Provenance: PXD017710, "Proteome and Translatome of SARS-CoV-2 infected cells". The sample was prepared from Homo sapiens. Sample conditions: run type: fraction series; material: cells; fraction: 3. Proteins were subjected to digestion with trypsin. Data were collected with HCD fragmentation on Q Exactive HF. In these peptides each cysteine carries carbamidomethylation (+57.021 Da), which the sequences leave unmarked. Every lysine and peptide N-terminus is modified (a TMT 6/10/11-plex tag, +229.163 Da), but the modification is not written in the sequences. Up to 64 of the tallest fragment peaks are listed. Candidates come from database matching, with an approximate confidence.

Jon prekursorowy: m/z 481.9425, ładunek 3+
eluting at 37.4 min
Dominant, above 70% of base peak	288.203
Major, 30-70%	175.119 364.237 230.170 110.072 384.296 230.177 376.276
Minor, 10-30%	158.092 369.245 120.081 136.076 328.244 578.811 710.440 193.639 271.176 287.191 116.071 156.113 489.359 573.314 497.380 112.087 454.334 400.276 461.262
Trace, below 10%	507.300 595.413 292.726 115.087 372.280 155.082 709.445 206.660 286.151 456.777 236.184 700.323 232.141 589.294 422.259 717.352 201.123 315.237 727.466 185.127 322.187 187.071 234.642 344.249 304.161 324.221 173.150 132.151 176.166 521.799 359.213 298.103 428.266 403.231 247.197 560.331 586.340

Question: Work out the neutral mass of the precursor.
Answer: (m/z − 1.00728) × 3 = 1442.806 Da.

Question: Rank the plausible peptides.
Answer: RLLDQGEDLR (99%)

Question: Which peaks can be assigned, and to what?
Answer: y1 175.119, y2 288.203, y3 403.231, y5 589.294, y6 717.352, b1²⁺ 193.639, b4 727.466, b4²⁺ 364.237, b5²⁺ 428.266, b6²⁺ 456.777, b8²⁺ 578.811, y1-NH3 158.092, y2-NH3 271.176, y6-NH3 700.323, b3-NH3 595.413, b4-NH3 710.440, internal GE 187.071, imm R-NH3 112.087, intact tag 230.170

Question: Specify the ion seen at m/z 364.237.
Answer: mz=364.237; ion=b4²⁺; description=the first 4 residues (RLLD), charge 2+

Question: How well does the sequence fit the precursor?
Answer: The error is +0.9 ppm, given a calculated m/z of 481.9421.

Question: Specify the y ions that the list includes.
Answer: y1, y2, y3, y5 and y6.

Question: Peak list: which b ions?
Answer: b1, b4, b5, b6 and b8.